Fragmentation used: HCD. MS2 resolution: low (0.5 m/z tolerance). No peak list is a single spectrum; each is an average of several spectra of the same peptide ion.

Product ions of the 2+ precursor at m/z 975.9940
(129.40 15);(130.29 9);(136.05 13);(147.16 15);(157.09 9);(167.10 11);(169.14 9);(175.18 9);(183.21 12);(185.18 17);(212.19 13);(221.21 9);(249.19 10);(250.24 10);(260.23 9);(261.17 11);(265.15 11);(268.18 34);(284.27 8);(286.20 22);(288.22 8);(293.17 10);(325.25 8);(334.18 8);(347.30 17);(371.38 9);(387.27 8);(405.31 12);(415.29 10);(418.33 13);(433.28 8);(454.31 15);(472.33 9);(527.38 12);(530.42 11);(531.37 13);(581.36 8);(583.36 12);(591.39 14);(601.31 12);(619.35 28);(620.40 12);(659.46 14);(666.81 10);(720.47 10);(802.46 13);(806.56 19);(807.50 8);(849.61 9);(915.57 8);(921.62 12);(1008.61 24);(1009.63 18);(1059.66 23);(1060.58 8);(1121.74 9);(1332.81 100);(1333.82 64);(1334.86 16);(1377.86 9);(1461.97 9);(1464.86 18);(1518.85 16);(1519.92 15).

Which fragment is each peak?
y1 147.16; y2 260.23; y3 347.30; y4 418.33; y5 531.37; y6 659.46; y7 806.56; y8 921.62; y9 1008.61; y10 1121.74; y12 1332.81; y13 1461.97; y14 1518.85; b2 185.18; b3 286.20; b4 433.28; b6 619.35; b2-H2O 167.10; b3-H2O 268.18; b4-H2O 415.29; b5-H2O 472.33; b6-H2O 601.31; a2 157.09; a4 405.31; a6 591.39; a8 802.46; a9 915.57; b6 M+1 620.40; y7 M+1 807.50; y9 M+1 1009.63; y12 M+1 1333.82; y14 M+1 1519.92

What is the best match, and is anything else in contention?
PSTFGEPNISDFQLASLK
Estimated probability: 99%

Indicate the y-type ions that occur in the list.
y1, y2, y3, y4, y5, y6, y7, y8, y9, y10, y12, y13 and y14.

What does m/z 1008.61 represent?
The signal at m/z 1008.61 is annotated y9: the last 9 residues (SDFQLASLK), charge 1+.